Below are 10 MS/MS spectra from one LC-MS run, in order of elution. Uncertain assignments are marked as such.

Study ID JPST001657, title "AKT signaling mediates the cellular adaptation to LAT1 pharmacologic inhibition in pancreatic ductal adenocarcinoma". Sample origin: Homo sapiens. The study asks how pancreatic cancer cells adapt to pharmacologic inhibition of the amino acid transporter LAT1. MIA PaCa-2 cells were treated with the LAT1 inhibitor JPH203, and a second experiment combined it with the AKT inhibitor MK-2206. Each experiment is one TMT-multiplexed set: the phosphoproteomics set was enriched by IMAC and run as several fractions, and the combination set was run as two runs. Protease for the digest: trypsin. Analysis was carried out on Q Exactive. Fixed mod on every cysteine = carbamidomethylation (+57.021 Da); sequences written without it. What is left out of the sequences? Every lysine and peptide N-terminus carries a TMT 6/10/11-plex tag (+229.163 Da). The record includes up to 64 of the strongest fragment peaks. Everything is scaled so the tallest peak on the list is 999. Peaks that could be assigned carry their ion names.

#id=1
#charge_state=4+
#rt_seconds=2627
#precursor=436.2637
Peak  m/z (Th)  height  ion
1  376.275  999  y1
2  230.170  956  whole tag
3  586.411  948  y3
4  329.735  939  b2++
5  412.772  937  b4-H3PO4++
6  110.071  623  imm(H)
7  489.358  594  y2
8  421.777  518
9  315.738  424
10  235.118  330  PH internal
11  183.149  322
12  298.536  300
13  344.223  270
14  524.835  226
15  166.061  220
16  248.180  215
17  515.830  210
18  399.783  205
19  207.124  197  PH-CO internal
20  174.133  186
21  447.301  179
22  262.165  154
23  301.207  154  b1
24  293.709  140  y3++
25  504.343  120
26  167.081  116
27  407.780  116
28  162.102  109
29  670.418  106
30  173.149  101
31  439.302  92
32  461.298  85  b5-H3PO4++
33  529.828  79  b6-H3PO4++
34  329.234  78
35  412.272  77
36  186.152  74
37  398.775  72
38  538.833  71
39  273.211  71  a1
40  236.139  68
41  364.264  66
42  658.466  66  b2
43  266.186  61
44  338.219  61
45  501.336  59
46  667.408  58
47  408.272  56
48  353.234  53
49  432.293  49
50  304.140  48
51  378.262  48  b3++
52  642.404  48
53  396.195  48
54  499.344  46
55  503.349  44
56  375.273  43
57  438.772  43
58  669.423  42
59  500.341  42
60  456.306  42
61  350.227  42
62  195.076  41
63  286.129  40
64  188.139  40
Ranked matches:
1. AKPS(+79.97)PHPIK (99%)
Elemental formula: C69[13C]12H136N16[15N]3O20P
Explained intensity: 56%
Backbone bonds with an ion: 6 of 8

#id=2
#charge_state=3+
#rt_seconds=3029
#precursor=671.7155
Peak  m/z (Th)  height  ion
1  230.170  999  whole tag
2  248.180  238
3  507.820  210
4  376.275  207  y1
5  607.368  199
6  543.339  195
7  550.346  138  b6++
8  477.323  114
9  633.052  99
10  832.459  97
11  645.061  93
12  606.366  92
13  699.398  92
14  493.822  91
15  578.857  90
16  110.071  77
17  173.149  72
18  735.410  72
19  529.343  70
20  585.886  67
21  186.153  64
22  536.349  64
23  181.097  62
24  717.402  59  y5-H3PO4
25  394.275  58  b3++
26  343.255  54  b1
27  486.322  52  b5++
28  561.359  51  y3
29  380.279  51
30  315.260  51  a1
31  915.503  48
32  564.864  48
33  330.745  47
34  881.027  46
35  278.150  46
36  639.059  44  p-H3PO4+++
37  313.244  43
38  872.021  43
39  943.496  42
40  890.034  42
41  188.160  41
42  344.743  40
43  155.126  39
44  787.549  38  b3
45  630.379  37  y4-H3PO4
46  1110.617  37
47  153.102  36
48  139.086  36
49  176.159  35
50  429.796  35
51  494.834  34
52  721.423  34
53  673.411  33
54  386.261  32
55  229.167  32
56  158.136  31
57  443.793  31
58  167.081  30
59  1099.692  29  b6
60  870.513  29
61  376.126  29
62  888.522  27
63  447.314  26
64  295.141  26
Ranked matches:
1. LSKPSQVSS(+79.97)GQK (75%)
2. LSKPSQVS(+79.97)SGQK (25%)
The doubt is over which residue is modified.

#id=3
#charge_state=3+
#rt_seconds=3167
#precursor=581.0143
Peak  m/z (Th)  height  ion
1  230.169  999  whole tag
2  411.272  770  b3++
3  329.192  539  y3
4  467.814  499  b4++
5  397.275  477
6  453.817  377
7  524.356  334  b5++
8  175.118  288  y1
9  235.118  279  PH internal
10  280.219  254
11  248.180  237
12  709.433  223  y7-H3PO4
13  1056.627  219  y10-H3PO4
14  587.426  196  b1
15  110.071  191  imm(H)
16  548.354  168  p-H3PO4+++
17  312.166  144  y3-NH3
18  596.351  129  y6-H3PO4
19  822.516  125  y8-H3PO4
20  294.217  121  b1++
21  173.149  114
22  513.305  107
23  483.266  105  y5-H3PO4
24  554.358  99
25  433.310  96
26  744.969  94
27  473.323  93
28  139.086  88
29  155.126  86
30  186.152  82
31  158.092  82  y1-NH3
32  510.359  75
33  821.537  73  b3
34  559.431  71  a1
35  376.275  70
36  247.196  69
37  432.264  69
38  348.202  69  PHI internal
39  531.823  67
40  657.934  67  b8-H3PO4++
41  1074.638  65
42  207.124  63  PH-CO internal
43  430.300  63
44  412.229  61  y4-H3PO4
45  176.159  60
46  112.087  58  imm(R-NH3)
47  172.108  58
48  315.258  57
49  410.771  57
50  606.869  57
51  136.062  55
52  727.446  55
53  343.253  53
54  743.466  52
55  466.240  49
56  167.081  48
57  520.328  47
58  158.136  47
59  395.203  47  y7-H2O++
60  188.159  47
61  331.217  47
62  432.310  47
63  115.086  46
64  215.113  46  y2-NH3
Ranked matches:
1. KPHIIIAT(+79.97)PGR (99%)
Elemental formula: C71[13C]8H136N19[15N]2O20P
Explained intensity: 63%
Backbone bonds with an ion: 6 of 10

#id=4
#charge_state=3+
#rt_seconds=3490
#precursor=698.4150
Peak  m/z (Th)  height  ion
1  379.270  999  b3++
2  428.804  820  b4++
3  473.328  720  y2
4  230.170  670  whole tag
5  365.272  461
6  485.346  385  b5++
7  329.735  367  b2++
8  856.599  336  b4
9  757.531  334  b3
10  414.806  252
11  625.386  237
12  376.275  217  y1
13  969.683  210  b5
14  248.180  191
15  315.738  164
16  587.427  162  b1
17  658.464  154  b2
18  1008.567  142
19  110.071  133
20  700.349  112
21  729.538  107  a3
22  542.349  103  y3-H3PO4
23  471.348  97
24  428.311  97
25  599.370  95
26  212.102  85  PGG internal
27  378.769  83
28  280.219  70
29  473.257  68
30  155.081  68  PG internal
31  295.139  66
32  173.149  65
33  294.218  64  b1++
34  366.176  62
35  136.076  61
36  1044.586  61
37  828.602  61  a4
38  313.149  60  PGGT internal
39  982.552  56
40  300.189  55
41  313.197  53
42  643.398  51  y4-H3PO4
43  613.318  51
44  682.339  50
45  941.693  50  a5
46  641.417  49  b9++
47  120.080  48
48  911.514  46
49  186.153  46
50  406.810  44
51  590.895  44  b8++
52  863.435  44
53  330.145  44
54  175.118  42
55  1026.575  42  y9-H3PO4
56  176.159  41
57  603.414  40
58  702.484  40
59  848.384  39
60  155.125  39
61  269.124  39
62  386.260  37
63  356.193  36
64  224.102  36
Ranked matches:
1. KAVVLPGGTATS(+79.97)PK (95%)
Elemental formula: C83[13C]12H165N19[15N]3O27P
Explained intensity: 64%
Backbone bonds with an ion: 9 of 13

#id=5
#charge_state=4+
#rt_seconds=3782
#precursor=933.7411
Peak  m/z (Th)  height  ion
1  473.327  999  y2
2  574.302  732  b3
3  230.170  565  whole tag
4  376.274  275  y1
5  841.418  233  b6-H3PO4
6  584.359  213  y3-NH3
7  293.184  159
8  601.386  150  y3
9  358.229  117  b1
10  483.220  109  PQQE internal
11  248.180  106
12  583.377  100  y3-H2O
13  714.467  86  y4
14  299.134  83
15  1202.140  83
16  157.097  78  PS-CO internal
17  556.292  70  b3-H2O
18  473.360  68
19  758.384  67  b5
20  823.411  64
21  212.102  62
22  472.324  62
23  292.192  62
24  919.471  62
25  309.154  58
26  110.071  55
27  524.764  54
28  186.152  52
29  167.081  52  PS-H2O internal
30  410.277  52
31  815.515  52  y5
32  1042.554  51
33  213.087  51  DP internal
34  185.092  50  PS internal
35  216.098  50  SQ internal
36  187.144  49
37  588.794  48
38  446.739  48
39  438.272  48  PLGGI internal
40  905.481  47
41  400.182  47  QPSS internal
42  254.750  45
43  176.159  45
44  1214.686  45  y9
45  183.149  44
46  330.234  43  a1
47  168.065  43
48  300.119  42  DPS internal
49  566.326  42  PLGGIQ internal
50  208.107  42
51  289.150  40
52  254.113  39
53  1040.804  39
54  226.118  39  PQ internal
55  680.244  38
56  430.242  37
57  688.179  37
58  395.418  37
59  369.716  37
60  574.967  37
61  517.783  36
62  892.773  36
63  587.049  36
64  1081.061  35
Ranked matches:
1. QTDPST(+79.97)PQQESSKPLGGIQPSSQTIQPK (75%)
2. QTDPSTPQQES(+79.97)SKPLGGIQPSSQTIQPK (5%)
3. QTDPSTPQQESS(+79.97)KPLGGIQPSSQTIQPK (5%)
The doubt is over which residue is modified.

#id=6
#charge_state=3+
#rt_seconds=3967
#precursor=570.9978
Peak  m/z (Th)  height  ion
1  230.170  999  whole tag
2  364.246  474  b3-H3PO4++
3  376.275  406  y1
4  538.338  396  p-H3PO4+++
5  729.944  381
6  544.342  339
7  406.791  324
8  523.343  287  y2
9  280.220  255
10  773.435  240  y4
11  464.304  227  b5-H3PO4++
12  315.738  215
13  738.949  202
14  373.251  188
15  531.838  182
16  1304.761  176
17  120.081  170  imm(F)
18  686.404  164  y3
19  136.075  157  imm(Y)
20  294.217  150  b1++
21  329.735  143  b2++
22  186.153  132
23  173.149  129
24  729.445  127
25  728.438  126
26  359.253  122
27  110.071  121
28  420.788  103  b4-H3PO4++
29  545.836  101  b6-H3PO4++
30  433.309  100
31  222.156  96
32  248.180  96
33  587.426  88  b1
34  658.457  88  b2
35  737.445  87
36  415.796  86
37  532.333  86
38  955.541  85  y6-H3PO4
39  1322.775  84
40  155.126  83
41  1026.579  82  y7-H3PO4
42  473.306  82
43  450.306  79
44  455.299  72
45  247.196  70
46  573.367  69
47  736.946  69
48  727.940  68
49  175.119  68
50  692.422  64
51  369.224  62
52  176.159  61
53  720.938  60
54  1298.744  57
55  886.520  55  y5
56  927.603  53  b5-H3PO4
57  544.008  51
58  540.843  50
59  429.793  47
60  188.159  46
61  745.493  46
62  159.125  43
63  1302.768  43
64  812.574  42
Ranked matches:
1. KAS(+79.97)ISYFK (95%)
Elemental formula: C69[13C]12H131N13[15N]3O21P
Explained intensity: 47%
Backbone bonds with an ion: 7 of 7

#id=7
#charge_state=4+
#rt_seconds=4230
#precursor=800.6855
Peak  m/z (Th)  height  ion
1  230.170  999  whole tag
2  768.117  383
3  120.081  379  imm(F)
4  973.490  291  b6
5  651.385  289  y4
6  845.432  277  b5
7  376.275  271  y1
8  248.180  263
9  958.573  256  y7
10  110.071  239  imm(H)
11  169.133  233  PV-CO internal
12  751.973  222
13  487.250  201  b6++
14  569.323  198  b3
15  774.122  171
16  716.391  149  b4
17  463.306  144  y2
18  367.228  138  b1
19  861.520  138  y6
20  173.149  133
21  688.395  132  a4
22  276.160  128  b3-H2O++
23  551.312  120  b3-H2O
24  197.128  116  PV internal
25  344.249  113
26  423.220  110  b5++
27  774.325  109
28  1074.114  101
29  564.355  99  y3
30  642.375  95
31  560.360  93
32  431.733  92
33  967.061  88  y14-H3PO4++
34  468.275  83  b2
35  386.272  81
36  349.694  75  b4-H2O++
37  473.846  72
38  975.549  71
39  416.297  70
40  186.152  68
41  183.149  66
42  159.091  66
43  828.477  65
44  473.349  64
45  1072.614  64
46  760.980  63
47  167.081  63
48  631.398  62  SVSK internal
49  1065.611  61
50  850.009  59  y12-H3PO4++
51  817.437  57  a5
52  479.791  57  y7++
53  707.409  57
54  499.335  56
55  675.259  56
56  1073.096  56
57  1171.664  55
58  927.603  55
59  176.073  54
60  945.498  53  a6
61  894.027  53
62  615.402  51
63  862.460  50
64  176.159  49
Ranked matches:
1. HTTFEQPVFSVSKQS(+79.97)PPISTSK (70%)
2. HTTFEQPVFSVS(+79.97)KQSPPISTSK (15%)
The doubt is over which residue is modified.

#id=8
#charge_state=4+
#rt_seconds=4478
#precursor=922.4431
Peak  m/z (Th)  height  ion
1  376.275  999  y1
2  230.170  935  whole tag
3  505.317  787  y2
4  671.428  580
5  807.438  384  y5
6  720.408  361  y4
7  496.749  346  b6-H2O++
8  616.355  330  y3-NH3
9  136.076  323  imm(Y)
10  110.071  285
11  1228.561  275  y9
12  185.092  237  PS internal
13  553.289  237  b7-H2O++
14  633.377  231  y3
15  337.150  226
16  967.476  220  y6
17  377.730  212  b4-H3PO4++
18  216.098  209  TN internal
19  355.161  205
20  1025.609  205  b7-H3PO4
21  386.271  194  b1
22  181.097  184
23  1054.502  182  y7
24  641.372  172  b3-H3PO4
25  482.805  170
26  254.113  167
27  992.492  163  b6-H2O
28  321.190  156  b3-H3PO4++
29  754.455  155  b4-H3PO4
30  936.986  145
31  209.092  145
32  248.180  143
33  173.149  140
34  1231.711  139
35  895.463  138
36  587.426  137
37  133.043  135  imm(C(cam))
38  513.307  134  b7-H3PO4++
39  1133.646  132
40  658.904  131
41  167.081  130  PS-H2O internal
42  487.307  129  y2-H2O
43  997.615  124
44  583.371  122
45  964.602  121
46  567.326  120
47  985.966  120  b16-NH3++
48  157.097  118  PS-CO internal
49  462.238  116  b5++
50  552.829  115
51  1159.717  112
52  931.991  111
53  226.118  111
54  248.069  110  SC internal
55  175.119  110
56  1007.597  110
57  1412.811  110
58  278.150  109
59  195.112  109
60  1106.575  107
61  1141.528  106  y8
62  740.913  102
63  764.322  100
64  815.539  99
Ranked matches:
1. RWS(+79.97)LASLPSSGYGTNTPSSTVSSSCSSQEK (90%)
Elemental formula: C146[13C]8H247N40[15N]2O58PS
Explained intensity: 63%
Backbone bonds with an ion: 11 of 29

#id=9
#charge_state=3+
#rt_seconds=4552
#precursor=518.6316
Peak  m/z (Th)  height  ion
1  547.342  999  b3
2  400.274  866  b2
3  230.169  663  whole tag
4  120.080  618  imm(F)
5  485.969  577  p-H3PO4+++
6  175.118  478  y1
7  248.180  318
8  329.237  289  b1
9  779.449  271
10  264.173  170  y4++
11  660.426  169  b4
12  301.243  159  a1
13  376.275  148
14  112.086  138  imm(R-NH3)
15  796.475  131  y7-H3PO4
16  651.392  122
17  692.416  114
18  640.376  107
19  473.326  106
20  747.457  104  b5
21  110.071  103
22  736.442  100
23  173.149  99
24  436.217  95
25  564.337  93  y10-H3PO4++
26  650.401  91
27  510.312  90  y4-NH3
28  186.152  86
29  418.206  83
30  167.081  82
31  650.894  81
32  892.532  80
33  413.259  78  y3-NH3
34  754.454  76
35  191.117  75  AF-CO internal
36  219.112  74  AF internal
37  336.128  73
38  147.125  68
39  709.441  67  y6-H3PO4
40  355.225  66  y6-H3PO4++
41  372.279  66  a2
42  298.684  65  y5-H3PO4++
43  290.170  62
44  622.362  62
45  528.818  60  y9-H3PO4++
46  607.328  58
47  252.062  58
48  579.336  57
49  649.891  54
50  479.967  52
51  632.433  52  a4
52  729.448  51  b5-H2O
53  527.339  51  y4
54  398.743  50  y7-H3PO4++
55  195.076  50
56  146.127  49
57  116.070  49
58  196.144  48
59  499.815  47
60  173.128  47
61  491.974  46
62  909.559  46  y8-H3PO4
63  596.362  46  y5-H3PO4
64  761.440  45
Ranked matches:
1. VAFISLS(+79.97)PVRR (99%)
Elemental formula: C65[13C]4H118N18[15N]O19P
Explained intensity: 67%
Backbone bonds with an ion: 7 of 10

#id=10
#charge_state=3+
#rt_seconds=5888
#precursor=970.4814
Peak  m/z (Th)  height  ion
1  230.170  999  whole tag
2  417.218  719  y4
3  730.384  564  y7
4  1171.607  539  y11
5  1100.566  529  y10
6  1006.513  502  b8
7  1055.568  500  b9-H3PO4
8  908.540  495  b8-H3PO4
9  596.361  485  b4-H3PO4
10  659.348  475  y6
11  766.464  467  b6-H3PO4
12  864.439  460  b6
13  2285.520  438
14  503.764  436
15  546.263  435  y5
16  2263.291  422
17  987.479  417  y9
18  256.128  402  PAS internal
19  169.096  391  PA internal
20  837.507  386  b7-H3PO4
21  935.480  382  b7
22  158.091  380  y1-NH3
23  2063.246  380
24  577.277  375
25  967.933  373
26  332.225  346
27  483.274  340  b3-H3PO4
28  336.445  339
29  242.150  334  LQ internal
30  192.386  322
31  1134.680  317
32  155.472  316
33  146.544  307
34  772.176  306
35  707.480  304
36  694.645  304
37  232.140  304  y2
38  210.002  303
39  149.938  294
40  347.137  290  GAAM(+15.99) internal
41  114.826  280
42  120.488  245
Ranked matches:
1. PSS(+79.97)LLGAAM(+15.99)PASTSAAALQEALENAGR (60%)
2. PS(+79.97)SLLGAAM(+15.99)PASTSAAALQEALENAGR (35%)
The doubt is over which residue is modified.